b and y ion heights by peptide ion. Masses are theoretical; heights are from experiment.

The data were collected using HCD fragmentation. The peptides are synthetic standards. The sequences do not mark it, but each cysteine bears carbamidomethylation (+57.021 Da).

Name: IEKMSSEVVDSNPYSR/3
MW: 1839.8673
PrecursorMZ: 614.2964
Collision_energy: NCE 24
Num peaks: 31
175.119 10 y1
243.134 11 b2
261.637 23 y4++
318.659 2 y5++
362.175 2 y6++
403.192 15 b7++
419.688 2 y7++
425.214 2 y3
452.726 38 b8++
469.222 14 y8++
502.260 19 b9++
502.269 19 b4
518.757 6 y9++
522.267 100 y4
559.774 25 b10++
589.301 6 b5
603.290 10 b11++
636.310 20 y5
660.311 7 b12++
723.342 37 y6
799.878 7 y14++
805.376 44 b7
833.885 3 b15++
838.369 93 y7
864.399 6 y15++
904.444 64 b8
937.437 38 y8
1003.513 10 b9
1118.540 7 b10
1205.572 2 b11
1319.615 2 b12

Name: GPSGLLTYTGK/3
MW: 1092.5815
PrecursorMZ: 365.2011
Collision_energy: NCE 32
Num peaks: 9
147.113 51 y1
155.081 49 b2
204.134 70 y2
242.114 21 b3
299.135 7 b4
305.182 100 y3
412.219 6 b5
468.245 21 y4
569.293 8 y5

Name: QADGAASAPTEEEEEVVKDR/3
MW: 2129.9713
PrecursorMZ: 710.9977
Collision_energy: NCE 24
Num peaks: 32
175.119 5 y1
200.103 18 b2
290.146 2 y2
315.130 7 b3
372.151 2 b4
418.241 4 y3
437.735 1 y7++
443.188 5 b5
502.256 2 y8++
514.226 3 b6
517.309 3 y4
566.778 1 y9++
601.258 1 b7
616.378 3 y5
631.299 2 y10++
672.295 2 b8
681.823 2 y11++
730.349 76 y12++
745.420 2 y6
765.868 40 y13++
809.384 100 y14++
844.902 93 y15++
874.463 3 y7
880.421 13 y16++
908.932 20 y17++
966.445 46 y18++
1001.964 8 y19++
1003.505 4 y8
1132.548 2 y9
1261.591 1 y10
1362.638 1 y11
1459.691 5 y12

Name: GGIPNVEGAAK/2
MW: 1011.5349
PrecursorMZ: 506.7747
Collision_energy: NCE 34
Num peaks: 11
115.050 1 b2
147.113 10 y1
218.150 9 y2
228.134 5 b3
289.187 4 y3
346.208 23 y4
393.211 100 y8++
475.251 22 y5
574.320 32 y6
688.362 46 y7
785.415 92 y8

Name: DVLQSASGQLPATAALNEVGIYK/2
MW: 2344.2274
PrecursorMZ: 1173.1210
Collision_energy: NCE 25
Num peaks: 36
147.113 1 y1
215.103 5 b2
310.176 10 y2
328.187 6 b3
423.260 1 y3
456.245 6 b4
480.282 14 y4
543.277 6 b5
579.350 5 y5
614.314 7 b6
701.346 8 b7
708.393 4 y6
758.368 4 b8
822.436 9 y7
886.427 16 b9
935.520 6 y8
945.502 1 y19++
999.511 39 b10
1006.557 9 y9
1009.531 6 y20++
1066.073 4 y21++
1077.594 6 y10
1167.600 1 b12
1178.642 7 y11
1249.679 2 y12
1268.648 1 b13
1339.685 2 b14
1346.731 100 y13
1410.722 1 b15
1459.816 20 y14
1587.874 3 y15
1644.896 12 y16
1731.928 13 y17
1802.965 4 y18
1865.960 1 b19
1889.997 5 y19

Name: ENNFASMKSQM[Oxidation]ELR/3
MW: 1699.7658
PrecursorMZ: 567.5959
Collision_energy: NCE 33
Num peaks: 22
175.119 14 y1
244.093 21 b2
288.203 25 y2
346.673 1 y5++
358.136 10 b3
390.189 1 y6++
417.246 9 y3
454.237 39 y7++
505.204 2 b4
519.757 27 y8++
563.273 92 y9++
564.281 19 y4
598.792 100 y10++
672.326 32 y11++
692.340 10 y5
729.347 21 y12++
779.372 51 y6
786.369 4 y13++
907.467 18 y7
1038.507 4 y8
1125.539 5 y9
1196.576 2 y10

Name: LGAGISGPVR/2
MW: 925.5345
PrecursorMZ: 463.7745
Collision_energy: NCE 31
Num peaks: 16
171.113 36 b2
175.119 8 y1
242.150 9 b3
258.150 1 y5++
299.171 18 b4
314.692 2 y6++
371.240 5 y3
378.722 1 y8++
412.255 2 b5
428.262 24 y4
499.287 1 b6
515.294 100 y5
628.378 15 y6
685.399 48 y7
756.436 26 y8
813.458 58 y9

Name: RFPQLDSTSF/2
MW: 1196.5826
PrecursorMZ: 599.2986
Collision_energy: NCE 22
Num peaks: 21
166.086 57 y1
253.118 80 y2
304.177 18 b2
321.690 2 b5++
354.166 10 y3
379.203 9 b6++
401.230 2 b3
422.719 8 b7++
441.198 7 y4
473.243 8 b8++
516.759 14 b9++
529.288 17 b4
556.225 6 y5
642.372 24 b5
669.309 6 y6
757.399 37 b6
797.368 2 y7
844.431 29 b7
894.420 15 y8
945.479 100 b8
1032.511 66 b9

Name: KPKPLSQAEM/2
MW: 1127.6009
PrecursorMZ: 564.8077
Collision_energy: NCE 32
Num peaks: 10
150.058 100 y1
226.155 51 b2
354.250 22 b3
425.761 32 b8++
490.282 63 b9++
775.365 22 y7
779.477 46 b7
850.515 72 b8
979.557 66 b9
1000.513 22 y9

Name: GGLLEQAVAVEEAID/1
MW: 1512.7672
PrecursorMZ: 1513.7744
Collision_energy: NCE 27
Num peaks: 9
470.261 15 b5
598.320 29 b6
669.357 65 b7
768.425 88 b8
839.462 100 b9
938.531 72 b10
1067.573 29 b11
1196.616 19 b12
1267.653 38 b13